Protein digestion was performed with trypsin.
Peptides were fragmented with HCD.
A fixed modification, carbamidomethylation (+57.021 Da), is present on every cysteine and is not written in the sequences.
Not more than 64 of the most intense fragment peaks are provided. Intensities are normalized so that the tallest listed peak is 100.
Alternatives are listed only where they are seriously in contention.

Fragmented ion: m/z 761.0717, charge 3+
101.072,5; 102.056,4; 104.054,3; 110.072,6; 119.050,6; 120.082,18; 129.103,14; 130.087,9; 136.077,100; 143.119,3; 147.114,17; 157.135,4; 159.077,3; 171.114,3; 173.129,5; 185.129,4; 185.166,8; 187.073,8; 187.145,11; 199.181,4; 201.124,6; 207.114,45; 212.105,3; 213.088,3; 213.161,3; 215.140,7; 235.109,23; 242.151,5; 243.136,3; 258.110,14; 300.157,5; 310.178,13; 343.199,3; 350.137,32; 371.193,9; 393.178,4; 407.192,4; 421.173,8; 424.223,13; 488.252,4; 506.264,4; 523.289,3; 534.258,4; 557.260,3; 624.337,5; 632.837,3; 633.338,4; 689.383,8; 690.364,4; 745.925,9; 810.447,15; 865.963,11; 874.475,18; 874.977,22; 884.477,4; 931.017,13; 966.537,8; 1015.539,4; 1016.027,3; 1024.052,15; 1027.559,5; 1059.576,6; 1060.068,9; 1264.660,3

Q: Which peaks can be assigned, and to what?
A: y1+ +K at 147.114, y2+ +Y at 310.178, y3+ +N at 424.223, y4+ +V at 523.289, y5+ +T at 624.337, y10+ at 1264.660, y10++ at 632.837, y11++ +I at 689.383, y12++ +I at 745.925, y13++ +E at 810.447, y14++ +Q at 874.475, y15++ +L at 931.017, y16++ +A at 966.537, y17++ +D at 1024.052, y18++ +A at 1059.576, b2+ +YA at 235.109, b3+ +D at 350.137, b4+ +A at 421.173, b5+ +L at 534.258, y1-H2O+ at 129.103, y1-NH3+ at 130.087, y3-NH3+ at 407.192, y4-NH3+ at 506.264, y14-NH3++ at 865.963, y17-NH3++ at 1015.539, a2+ at 207.114, a4+ at 393.178, int. AL-CO at 157.135, int. AD-CO at 159.077, int. TV-CO at 173.129, int. AL at 185.129, int. AD at 187.073, int. LT-CO at 187.145, int. TV at 201.124, int. LT at 215.140, int. LQ at 242.151, int. EI at 243.136, int. QE at 258.110, int. DAL at 300.157, int. LQE at 371.193, Imm-Q at 101.072, Imm-E at 102.056, Imm-Y at 136.077, y10++ iso1 at 633.338, y14++ iso1 at 874.977, y18++ iso1 at 1060.068

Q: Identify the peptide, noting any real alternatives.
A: {"YADALQEIIQERNLTVNYK": 0.99}

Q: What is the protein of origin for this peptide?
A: Sulfide:quinone oxidoreductase, mitochondrial (SQOR, Q9Y6N5), residues 242 to 260.

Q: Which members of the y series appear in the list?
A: y1, y2, y3, y4, y5, y10, y11, y12, y13, y14, y15, y16, y17 and y18.